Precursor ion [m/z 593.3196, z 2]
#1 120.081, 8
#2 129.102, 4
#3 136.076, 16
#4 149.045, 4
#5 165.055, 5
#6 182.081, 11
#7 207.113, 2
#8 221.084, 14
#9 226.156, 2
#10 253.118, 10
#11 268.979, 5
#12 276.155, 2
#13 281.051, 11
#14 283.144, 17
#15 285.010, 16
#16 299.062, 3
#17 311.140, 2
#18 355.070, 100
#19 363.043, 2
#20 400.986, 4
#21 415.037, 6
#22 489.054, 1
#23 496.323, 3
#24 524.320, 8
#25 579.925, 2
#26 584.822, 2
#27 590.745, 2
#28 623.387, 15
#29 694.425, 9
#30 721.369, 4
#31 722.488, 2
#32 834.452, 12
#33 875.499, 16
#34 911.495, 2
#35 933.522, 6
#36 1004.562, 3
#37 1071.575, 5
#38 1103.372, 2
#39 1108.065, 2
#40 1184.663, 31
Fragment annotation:
y1+: 182.081
y2+: 253.118
y8+: 875.499
b2+: 311.140
b6+: 721.369
b7+: 834.452
b8+: 933.522
b9+: 1004.562
a2+: 283.144
int(PKANI): 524.320
int(PKANIV): 623.387
immonium F: 120.081
immonium Y: 136.076
Sequence: FYPKANIVAY (99%)
Calculated monoisotopic mass: 1184.6230 Da
Matched intensity: 34%
Cleavages seen: 5 of 9
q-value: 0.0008
Organism: Homo sapiens
Precursor neutral mass: 1184.625 Da

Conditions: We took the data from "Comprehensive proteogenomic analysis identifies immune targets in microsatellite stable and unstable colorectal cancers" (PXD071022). Species of origin: Homo sapiens. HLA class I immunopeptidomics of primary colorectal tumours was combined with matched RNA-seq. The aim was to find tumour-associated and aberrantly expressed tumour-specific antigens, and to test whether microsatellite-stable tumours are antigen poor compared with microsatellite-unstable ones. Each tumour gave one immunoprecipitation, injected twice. Note that the peptides were measured with no protease digestion. The spectra were recorded on Orbitrap Ascend.